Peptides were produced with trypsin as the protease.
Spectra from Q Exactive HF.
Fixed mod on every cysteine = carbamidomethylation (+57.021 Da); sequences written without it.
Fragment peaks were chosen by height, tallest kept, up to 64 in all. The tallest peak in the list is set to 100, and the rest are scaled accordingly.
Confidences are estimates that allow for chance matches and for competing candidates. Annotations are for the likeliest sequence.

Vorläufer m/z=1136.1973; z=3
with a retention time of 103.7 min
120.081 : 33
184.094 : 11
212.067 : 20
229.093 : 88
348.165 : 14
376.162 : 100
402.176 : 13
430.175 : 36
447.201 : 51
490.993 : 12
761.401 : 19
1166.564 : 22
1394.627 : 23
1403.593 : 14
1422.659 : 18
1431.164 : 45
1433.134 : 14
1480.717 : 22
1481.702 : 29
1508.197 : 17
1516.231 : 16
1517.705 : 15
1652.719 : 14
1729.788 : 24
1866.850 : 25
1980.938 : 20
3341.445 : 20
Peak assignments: 376.162 = b3, 229.093 = b2, 447.201 = b4, 1431.164 = y26^2+, 430.175 = b4-NH3, 120.081 = F immonium, 1866.850 = y17, 1729.788 = y16, 1394.627 = y13, 1480.717 = y27^2+, 212.067 = b2-NH3, 761.401 = y7, 1422.659 = y26-NH3^2+, 1516.231 = y28^2+, 348.165 = a3, 402.176 = internal HTY
Interpretation: NNFAVGFTSNDFILHTYANDGAEFGGSLYHK (0.90)
Modifications: none | Elemental formula: C155H216N40O48 | Precursor mass error: +0.3 ppm | Matched intensity: 74% | Bonds covered: 8 of 30 | Neutral mass: 3405.570 Da